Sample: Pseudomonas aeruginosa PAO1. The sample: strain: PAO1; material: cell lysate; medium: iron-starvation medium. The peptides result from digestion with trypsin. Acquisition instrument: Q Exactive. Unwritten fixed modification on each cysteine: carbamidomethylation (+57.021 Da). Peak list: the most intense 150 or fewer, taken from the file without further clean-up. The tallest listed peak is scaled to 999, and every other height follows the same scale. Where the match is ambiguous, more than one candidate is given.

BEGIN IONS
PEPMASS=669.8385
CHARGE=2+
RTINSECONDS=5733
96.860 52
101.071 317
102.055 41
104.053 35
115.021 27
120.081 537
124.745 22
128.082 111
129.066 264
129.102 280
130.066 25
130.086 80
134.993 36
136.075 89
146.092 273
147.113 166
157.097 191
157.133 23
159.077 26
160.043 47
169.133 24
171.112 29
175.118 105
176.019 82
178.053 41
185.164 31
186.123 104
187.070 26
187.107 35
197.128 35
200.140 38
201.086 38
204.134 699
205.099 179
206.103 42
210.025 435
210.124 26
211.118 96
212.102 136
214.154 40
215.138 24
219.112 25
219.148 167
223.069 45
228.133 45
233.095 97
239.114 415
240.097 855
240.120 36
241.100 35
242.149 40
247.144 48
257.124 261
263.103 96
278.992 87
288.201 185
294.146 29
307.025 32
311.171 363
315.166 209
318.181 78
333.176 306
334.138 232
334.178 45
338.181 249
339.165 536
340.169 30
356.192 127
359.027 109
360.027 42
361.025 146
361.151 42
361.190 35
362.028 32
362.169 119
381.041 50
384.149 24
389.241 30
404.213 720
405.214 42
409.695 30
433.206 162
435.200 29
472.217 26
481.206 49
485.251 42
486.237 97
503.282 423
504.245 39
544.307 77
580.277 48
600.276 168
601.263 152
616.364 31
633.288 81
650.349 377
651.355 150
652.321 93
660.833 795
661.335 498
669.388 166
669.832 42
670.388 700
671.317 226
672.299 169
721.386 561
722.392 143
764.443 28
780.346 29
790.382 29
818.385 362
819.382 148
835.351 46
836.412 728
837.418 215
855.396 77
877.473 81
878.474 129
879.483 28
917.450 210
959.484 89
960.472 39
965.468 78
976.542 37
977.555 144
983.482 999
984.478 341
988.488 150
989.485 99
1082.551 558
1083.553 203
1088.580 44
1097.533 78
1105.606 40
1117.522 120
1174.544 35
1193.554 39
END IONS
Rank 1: QQVFDAFVAEGK [0.99]
Mods: none
Elemental formula: C61H91N15O19
Precursor mass error: +0.7 ppm
Matched intensity: 70%
Species: Pseudomonas aeruginosa
Stretches of unproven order: none
Peak assignments:
  147.113 y1
  204.134 y2
  333.176 y3
  404.213 y4
  503.282 y5
  650.349 y6
  721.386 y7
  836.412 y8
  983.482 y9
  1082.551 y10
  257.124 b2
  356.192 b3
  129.102 y1-H2O
  130.086 y1-NH3
  186.123 y2-H2O
  187.107 y2-NH3
  315.166 y3-H2O
  965.468 y9-H2O
  239.114 b2-H2O
  240.097 b2-NH3
  338.181 b3-H2O
  339.165 b3-NH3
  485.251 b4-H2O
  486.237 b4-NH3
  600.276 b5-H2O
  601.263 b5-NH3
  672.299 b6-NH3
  818.385 b7-H2O
  917.450 b8-H2O
  988.488 b9-H2O
  1117.522 b10-H2O
  1174.544 b11-H2O
  101.071 a1
  660.833 precursor-H2O(2+)
  669.832 precursor(2+)
  159.077 int(DA-CO)
  171.112 int(VA)
  187.070 int(DA)
  200.140 int(QV-CO)
  201.086 int(AE)
  219.112 int(AF)
  219.148 int(VF-CO)
  228.133 int(QV)
  247.144 int(VF)
  263.103 int(FD)
  318.181 int(AFV)
  334.138 int(FDA)
  362.169 int(VFD)
  433.206 int(VFDA)
  481.206 int(FDAF)
  102.055 imm E
  120.081 imm F
  241.100 b2-NH3 13C
  334.178 y3 13C
  340.169 b3-NH3 13C
  405.214 y4 13C
  651.355 y6 13C
  661.335 precursor-H2O(2+) 13C
  722.392 y7 13C
  819.382 b7-H2O 13C
  837.418 y8 13C
  984.478 y9 13C
  989.485 b9-H2O 13C
  1083.553 y10 13C